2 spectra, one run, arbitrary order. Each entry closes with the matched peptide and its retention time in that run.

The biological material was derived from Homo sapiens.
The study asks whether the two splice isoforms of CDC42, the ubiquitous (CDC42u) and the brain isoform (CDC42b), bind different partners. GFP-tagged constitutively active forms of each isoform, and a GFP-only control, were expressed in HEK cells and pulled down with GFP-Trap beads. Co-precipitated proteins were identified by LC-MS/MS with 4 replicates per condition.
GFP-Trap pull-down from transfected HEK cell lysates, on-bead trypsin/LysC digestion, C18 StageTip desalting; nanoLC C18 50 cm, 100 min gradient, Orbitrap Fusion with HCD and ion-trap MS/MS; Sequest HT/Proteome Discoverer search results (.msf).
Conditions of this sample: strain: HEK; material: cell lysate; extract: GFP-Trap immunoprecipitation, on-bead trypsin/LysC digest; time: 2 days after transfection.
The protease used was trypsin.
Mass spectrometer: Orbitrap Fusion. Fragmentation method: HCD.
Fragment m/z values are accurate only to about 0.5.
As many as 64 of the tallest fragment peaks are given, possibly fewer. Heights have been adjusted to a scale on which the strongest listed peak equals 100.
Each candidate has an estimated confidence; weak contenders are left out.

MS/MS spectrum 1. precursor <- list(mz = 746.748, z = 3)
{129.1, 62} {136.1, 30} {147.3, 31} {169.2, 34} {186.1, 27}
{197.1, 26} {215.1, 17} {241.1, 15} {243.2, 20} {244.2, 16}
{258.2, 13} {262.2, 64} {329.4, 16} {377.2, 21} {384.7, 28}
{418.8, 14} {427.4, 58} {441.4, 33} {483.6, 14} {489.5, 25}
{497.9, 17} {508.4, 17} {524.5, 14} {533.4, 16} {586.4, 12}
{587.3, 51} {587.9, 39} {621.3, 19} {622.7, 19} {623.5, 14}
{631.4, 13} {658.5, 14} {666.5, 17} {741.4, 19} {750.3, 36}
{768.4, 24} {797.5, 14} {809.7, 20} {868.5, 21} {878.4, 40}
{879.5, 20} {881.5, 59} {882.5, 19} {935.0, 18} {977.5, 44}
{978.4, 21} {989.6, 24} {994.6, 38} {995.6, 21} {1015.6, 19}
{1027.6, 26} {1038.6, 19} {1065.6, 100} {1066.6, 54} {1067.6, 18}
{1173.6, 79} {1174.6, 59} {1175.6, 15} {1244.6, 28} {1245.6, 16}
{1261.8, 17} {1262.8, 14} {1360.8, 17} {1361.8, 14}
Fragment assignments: 1065.6: b10, 1173.6: y10, 262.2: y2, 129.1: y1-H2O, 881.5: b8, 1174.6: y10 M+1, 1066.6: b10 M+1, 587.3: y10++, 977.5: y8, 878.4: y7, 994.6: b9, 750.3: y6, 441.4: b8++, 147.3: y1, 1244.6: y11, 384.7: b7++, 186.1: b2, 1027.6: y18++, 768.4: b7, 978.4: y8 M+1, 377.2: y3, 995.6: b9 M+1, 809.7: b15++, 879.5: y7 M+1, 882.5: b8 M+1, 621.3: y5, 935.0: y16++, 1360.8: b13, 1261.8: b12, 497.9: b9++, 533.4: b10++, 1245.6: y11 M+1, 1361.8: b13 M+1, 524.5: b10-H2O++, 1262.8: b12 M+1, 631.4: b12++
Top hit: GQNALRQILAPVVKEIMDDK
Confidence in the match: firm
Retention time: 83.4 min

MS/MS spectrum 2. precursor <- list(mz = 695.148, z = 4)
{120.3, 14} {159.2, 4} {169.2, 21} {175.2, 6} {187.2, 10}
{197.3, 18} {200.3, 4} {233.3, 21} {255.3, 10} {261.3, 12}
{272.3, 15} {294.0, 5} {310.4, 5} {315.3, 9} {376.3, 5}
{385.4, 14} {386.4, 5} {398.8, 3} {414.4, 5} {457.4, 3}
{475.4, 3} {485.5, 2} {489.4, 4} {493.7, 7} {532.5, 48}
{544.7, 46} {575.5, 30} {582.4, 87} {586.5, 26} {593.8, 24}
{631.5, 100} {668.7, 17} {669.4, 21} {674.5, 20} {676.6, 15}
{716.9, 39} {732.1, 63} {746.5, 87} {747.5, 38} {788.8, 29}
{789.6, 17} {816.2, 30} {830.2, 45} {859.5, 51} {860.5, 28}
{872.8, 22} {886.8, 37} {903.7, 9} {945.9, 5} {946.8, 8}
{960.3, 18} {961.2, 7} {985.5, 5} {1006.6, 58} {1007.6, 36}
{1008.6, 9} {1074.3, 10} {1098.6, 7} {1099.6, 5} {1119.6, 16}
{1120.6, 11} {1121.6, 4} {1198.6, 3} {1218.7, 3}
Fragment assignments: 631.5: y5, 746.5: y6, 732.1: b12++, 1006.6: y8, 859.5: y7, 532.5: y4, 830.2: b14++, 716.9: b18+++, 747.5: y6 M+1, 886.8: b15++, 1007.6: y8 M+1, 575.5: b5, 860.5: y7 M+1, 674.5: b6, 960.3: b16++, 1119.6: y9, 272.3: y2, 385.4: y3, 120.3: F immonium, 1120.6: y9 M+1, 255.3: y2-NH3, 1074.3: b18++, 175.2: y1, 1218.7: y10
Top hit: RLSFAVPFREMKPVIFLDVFLPR
Confidence in the match: firm
Retention time: 102.7 min